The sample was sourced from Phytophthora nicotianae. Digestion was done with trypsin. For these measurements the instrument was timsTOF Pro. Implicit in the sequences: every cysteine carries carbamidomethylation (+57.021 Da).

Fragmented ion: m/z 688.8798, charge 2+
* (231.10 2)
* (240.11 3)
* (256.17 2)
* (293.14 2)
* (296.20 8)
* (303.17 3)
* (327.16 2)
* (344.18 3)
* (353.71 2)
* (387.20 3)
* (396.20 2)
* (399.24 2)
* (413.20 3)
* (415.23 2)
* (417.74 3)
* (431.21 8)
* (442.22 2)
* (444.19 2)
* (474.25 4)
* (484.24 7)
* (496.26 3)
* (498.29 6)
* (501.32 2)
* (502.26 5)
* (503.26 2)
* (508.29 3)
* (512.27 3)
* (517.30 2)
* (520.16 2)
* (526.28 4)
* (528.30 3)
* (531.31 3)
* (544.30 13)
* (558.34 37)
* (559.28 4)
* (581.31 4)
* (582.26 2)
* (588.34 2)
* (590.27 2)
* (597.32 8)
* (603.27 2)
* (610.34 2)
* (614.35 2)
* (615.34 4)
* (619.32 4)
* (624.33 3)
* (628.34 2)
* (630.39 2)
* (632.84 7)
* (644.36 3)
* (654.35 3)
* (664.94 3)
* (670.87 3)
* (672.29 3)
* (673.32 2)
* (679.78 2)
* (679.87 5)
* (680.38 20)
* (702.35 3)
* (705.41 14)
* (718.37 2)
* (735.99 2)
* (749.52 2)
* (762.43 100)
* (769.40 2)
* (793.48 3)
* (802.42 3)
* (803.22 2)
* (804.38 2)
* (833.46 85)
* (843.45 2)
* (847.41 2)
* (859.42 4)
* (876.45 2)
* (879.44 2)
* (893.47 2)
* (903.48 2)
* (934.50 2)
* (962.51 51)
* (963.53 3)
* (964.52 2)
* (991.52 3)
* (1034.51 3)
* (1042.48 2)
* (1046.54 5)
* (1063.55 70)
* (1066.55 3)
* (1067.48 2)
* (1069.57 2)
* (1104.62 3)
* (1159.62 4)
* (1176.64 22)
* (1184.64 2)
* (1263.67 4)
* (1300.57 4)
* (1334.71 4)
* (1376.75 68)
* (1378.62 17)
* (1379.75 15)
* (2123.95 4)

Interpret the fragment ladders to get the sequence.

The neutral mass is 1375.745 Da for the 2+ precursor at m/z 688.8798.

Reading from the C-terminal end, the y series starts at water plus a proton (19.018):
y ion 558.34: +539.32 = an open gap
y ion 705.41: +147.07 = F
y ion 762.43: +57.02 = G
y ion 833.46: +71.03 = A
y ion 962.51: +129.05 = E
y ion 1063.55: +101.04 = T
y ion 1176.64: +113.09 = L/I
y ion 1263.67: +87.03 = S
Subtract the last y ion from the whole peptide (MH+): 113.08 = L/I

From a start of one proton (1.007), the b ions read from the N-terminal end:
b ion 544.30: +543.29 = an open gap
b ion 615.34: +71.04 = A
b ion 876.45: +261.11 = perhaps F + N (order unknown)
(MH+ - H2O) less the final b ion: 482.29 = an open gap

Given the precursor mass, the b ion at 876.45 and the y ion at 558.34 break bonds that are 57.03 apart: G

These steps get as far as LSLTEAGFG(482.29 Da), leaving the gaps open. Leu and Ile weigh the same, so both are written L.

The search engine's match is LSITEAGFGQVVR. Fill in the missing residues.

QVVR weighs 482.297, for the gap of 482.29.
The peptide's calculated mass is 1375.746 Da.

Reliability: 99%
Matched peaks: 558.34 y_5, 705.41 y_6, 762.43 y_7, 833.46 y_8, 962.51 y_9, 1063.55 y_10, 1176.64 y_11, 1263.67 y_12, 544.30 b_5, 615.34 b_6, 876.45 b_9, 1046.54 y_10-NH3, 296.20 b_3-H2O, 526.28 b_5-H2O, 597.32 b_6-H2O, 654.35 b_7-H2O, 1184.64 b_12-H2O, 679.87 precursor-H2O^2, 1376.75 precursor, 344.18 int ITE, 431.21 int SITE